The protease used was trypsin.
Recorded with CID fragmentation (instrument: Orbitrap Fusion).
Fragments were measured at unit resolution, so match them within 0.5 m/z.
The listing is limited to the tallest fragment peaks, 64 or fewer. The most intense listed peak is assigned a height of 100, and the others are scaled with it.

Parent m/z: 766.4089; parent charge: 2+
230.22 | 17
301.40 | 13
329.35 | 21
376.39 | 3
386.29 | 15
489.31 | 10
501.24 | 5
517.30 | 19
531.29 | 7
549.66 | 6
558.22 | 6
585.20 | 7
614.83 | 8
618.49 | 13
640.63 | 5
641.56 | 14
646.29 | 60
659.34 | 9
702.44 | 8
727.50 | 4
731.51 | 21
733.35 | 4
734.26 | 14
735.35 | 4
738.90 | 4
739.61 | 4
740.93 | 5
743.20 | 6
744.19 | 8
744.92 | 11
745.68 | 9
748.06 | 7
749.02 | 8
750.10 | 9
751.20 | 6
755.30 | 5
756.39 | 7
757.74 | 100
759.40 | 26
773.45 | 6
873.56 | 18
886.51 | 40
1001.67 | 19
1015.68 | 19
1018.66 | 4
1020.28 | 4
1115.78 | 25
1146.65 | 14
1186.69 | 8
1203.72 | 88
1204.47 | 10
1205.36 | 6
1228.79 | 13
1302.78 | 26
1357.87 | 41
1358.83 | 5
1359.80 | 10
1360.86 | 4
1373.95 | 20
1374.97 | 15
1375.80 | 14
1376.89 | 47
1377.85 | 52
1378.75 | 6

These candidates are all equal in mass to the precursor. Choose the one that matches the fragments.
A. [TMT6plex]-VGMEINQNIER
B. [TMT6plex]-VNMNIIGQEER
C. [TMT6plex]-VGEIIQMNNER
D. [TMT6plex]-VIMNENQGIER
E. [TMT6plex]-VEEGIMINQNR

[TMT6plex]-VGMEINQNIER, listed as A.

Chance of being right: 0.99
What each peak is:
- a1, 301.40
- b1, 329.35
- b2, 386.29
- a3, 489.31
- b3, 517.30
- y4, 531.29
- a4, 618.49
- y5-H2O, 641.56
- b4, 646.29
- y5, 659.34
- a5, 731.51
- y6-NH3, 756.39
- precursor-H2O++, 757.74
- b5, 759.40
- y6, 773.45
- b6, 873.56
- y7, 886.51
- b7, 1001.67
- y8, 1015.68
- b8, 1115.78
- y9, 1146.65
- y10-NH3, 1186.69
- y10, 1203.72
- b9, 1228.79
- b10, 1357.87
- b10 isotope, 1358.83